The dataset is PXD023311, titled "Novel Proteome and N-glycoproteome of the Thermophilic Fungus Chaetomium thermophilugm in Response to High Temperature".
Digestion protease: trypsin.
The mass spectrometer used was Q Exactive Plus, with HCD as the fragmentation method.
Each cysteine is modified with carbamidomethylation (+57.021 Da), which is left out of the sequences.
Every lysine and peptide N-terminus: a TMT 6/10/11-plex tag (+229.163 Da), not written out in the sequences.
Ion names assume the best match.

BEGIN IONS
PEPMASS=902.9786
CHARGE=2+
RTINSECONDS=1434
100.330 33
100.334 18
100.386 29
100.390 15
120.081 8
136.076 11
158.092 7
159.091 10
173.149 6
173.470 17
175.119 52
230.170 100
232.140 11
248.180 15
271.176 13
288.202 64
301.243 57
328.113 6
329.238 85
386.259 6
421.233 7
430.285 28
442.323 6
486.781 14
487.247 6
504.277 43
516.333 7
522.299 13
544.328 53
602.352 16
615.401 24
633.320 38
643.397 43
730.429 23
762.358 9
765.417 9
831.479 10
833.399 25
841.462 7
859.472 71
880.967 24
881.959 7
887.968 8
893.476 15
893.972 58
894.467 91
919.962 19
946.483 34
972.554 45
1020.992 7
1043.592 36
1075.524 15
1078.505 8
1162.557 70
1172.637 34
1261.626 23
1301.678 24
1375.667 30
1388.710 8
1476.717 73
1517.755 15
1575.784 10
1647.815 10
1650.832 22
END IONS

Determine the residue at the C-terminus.
Arginine [R].

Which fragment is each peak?
158.092 y1-NH3+; 175.119 y1+; 230.170 whole tag; 271.176 y2-NH3+; 288.202 y2+; 301.243 a1+; 329.238 b1+; 430.285 b2+; 487.247 y4-NH3+; 504.277 y4+; 516.333 a3+; 544.328 b3+; 615.401 a4+; 633.320 y5+; 643.397 b4+; 730.429 b5+; 762.358 y6+; 831.479 a6+; 833.399 y7+; 841.462 b6-H2O+; 859.472 b6+; 893.972 precursor-H2O++; 894.467 precursor-NH3++; 946.483 y8+; 972.554 b7+; 1043.592 b8+; 1075.524 y9+; 1162.557 y10+; 1172.637 b9+; 1261.626 y11+; 1301.678 b10+; 1375.667 y12+; 1388.710 b11+; 1476.717 y13+; 1517.755 b12+

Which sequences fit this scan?
- VTNVSELAEESELR: 99%

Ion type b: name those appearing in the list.
b1, b2, b3, b4, b5, b6, b7, b8, b9, b10, b11 and b12.

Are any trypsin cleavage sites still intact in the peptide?
No missed sites.

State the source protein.
Eukaryotic translation initiation factor 3 subunit G (TIF35, G0S5V8, Chaetomium thermophilum), residues 213 to 226.

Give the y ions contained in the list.
y1, y2, y4, y5, y6, y7, y8, y9, y10, y11, y12 and y13.